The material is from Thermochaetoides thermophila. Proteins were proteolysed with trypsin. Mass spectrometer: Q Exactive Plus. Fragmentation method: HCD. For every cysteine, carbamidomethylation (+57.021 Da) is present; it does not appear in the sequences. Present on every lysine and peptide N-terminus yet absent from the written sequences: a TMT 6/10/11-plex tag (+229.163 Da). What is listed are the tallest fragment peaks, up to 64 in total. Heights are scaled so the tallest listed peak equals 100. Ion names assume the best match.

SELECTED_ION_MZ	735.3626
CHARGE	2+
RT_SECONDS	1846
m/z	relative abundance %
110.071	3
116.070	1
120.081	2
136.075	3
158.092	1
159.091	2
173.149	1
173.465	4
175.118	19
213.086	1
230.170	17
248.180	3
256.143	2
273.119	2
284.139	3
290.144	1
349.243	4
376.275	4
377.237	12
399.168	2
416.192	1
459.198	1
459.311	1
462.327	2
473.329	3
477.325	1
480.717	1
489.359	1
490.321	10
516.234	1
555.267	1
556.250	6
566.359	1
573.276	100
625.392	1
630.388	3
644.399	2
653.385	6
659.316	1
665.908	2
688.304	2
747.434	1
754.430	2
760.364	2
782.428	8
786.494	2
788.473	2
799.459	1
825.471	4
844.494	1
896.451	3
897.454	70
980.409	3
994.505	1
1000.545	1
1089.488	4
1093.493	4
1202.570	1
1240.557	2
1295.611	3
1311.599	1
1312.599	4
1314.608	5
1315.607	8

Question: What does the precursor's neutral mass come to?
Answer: The m/z less the proton mass (1.00728), all multiplied by 2, is 1468.711 Da.

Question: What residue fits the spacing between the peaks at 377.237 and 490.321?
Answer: The residue matching the gap of 113.084 is leucine or isoleucine (L/I), residue mass 113.084.

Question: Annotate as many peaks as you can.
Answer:
y1 +R 175.118
y2 +D 290.144
y4 +PW 573.276
y5 +D 688.304
y7 +YE 980.409
y8 +L 1093.493
b1 +F 377.237
b2 +L 490.321
b3 +Y 653.385
b4 +E 782.428
b5 +D 897.454
b6 +P 994.505
b8 +WD 1295.611
y1-NH3 158.092
y2-NH3 273.119
y3-NH3 459.198
y4-H2O 555.267
y4-NH3 556.250
a1 349.243
a2 462.327
a3 625.392
a4 754.430
internal DP 213.086
internal PW-CO 256.143
internal PW 284.139
internal DPW 399.168
imm. F 120.081
imm. Y 136.075
imm. W 159.091
cleaved tag 230.170

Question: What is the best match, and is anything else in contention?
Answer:
- FLYEDPWDR - very strong, 99%

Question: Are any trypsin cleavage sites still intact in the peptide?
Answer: None.

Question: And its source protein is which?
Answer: Pyruvate carboxylase (CTHT_0073000, G0SHQ5, Chaetomium thermophilum), residues 630 to 638.

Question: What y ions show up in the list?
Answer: y1, y2, y4, y5, y7 and y8.

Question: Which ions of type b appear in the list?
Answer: b1, b2, b3, b4, b5, b6 and b8.